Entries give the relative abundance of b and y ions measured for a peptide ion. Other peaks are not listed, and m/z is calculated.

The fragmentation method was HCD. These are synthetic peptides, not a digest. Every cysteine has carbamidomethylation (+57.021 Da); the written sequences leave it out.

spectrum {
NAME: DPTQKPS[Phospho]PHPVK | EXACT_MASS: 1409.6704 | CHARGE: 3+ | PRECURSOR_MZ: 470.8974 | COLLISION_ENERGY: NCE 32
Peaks
147.113[66] <y1>
213.087[39] <b2>
246.181[10] <y2>
289.176[42] <y5^2>
314.135[18] <b3>
343.234[100] <y3>
421.202[14] <y7^2>
485.250[26] <y8^2>
549.279[9] <y9^2>
577.346[33] <y5>
599.803[46] <y10^2>
648.329[7] <y11^2>
841.397[51] <y7>
969.492[8] <y8>
}

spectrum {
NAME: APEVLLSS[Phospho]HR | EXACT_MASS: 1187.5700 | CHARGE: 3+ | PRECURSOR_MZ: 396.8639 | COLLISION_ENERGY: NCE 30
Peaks
156.593[18] <y2^2>
169.097[43] <b2>
175.119[100] <y1>
298.140[39] <b3>
312.178[65] <y2>
396.692[14] <y6^2>
397.208[76] <b4>
479.176[10] <y3>
510.292[43] <b5>
566.208[18] <y4>
679.292[47] <y5>
792.376[20] <y6>
}

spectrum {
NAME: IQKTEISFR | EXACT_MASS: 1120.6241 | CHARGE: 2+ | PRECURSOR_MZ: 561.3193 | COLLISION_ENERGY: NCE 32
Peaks
175.119[15] <y1>
242.150[23] <b2>
322.187[4] <y2>
409.219[15] <y3>
440.748[21] <y7^2>
471.293[3] <b4>
504.777[7] <y8^2>
522.303[21] <y4>
651.346[27] <y5>
752.394[84] <y6>
880.489[100] <y7>
1008.547[10] <y8>
}

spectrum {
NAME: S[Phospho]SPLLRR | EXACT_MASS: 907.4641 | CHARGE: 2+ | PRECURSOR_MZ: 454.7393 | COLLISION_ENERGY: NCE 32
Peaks
175.119[70] <y1>
279.198[2] <y4^2>
327.724[100] <y5^2>
331.220[7] <y2>
371.240[98] <y6^2>
444.304[15] <y3>
557.388[18] <y4>
}

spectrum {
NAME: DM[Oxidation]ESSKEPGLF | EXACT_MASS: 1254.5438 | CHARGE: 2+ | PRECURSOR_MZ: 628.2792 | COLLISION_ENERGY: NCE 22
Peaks
166.086[38] <y1>
263.070[36] <b2>
279.170[10] <y2>
392.112[21] <b3>
433.245[46] <y4>
460.687[2] <b8^2>
479.144[11] <b4>
489.198[8] <b9^2>
545.740[100] <b10^2>
562.287[4] <y5>
566.176[2] <b5>
570.766[4] <y10^2>
690.382[7] <y6>
694.271[4] <b6>
777.414[15] <y7>
823.314[32] <b7>
864.446[22] <y8>
977.388[18] <b9>
993.489[28] <y9>
1090.472[25] <b10>
}

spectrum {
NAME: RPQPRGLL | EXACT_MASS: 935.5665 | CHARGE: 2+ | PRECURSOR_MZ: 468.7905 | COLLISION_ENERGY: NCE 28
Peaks
132.102[32] <y1>
245.186[6] <y2>
254.161[14] <b2>
318.190[58] <b5^2>
346.701[16] <b6^2>
382.220[25] <b3>
390.740[31] <y7^2>
403.243[34] <b7^2>
479.272[3] <b4>
555.361[20] <y5>
683.420[8] <y6>
780.473[100] <y7>
}

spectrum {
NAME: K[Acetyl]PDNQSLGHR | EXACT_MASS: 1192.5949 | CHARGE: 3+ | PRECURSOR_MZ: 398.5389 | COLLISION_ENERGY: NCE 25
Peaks
156.593[2] <y2^2>
175.119[12] <y1>
185.103[6] <y3^2>
241.645[9] <y4^2>
249.121[5] <b4^2>
268.166[4] <b2>
285.161[5] <y5^2>
312.178[10] <y2>
313.151[9] <b5^2>
356.667[8] <b6^2>
369.199[100] <y3>
383.193[7] <b3>
406.212[4] <y7^2>
463.726[6] <y8^2>
482.283[45] <y4>
497.235[20] <b4>
512.252[52] <y9^2>
569.315[37] <y5>
625.294[24] <b5>
697.374[2] <y6>
712.326[20] <b6>
811.417[3] <y7>
926.444[3] <y8>
}

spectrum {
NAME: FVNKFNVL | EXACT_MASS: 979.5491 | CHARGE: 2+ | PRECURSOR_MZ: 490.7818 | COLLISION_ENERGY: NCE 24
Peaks
132.102[33] <y1>
231.170[11] <y2>
247.144[35] <b2>
361.187[7] <b3>
375.700[16] <b6^2>
425.235[20] <b7^2>
489.282[5] <b4>
492.282[3] <y4>
620.377[5] <y5>
636.350[3] <b5>
734.420[100] <y6>
750.393[58] <b6>
833.488[14] <y7>
849.462[49] <b7>
}

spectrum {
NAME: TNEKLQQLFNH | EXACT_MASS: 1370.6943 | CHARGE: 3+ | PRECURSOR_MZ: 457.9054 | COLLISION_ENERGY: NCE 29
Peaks
156.077[100] <y1>
209.098[4] <y3^2>
216.098[38] <b2>
265.640[5] <y4^2>
270.120[53] <y2>
293.663[3] <b5^2>
329.669[1] <y5^2>
345.140[9] <b3>
357.693[7] <b6^2>
393.698[2] <y6^2>
417.188[76] <y3>
421.722[4] <b7^2>
450.240[5] <y7^2>
473.235[2] <b4>
514.288[23] <y8^2>
530.272[47] <y4>
578.809[34] <y9^2>
586.320[8] <b5>
635.831[37] <y10^2>
658.331[15] <y5>
714.378[7] <b6>
786.389[9] <y6>
842.437[3] <b7>
899.473[15] <y7>
1027.568[2] <y8>
}

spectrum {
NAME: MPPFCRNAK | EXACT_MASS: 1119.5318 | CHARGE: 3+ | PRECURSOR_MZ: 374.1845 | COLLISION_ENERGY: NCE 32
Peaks
147.113[19] <y1>
218.150[3] <y2>
229.101[2] <b2>
324.666[2] <y5^2>
332.193[3] <y3>
398.200[14] <y6^2>
446.727[100] <y7^2>
488.294[7] <y4>
495.253[26] <y8^2>
648.325[41] <y5>
795.393[57] <y6>
892.446[50] <y7>
}

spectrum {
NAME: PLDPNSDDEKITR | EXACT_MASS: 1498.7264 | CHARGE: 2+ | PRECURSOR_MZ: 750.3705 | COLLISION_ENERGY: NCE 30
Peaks
175.119[5] <y1>
211.144[18] <b2>
276.167[5] <y2>
326.171[77] <b3>
389.251[3] <y3>
517.346[5] <y4>
539.262[6] <y9^2>
587.789[98] <y10^2>
645.302[46] <y11^2>
646.388[12] <y5>
701.844[7] <y12^2>
739.326[3] <b7>
761.415[10] <y6>
854.353[2] <b8>
876.442[8] <y7>
963.474[15] <y8>
1077.517[11] <y9>
1174.570[100] <y10>
1289.597[28] <y11>
1402.681[5] <y12>
}

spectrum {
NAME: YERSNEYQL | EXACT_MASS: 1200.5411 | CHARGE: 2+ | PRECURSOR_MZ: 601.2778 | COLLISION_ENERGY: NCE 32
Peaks
132.102[8] <y1>
260.160[5] <y2>
293.113[3] <b2>
325.648[1] <b5^2>
390.170[10] <b6^2>
471.701[2] <b7^2>
536.246[2] <b4>
650.289[12] <b5>
779.332[100] <b6>
909.442[2] <y7>
942.395[41] <b7>
1070.454[12] <b8>
}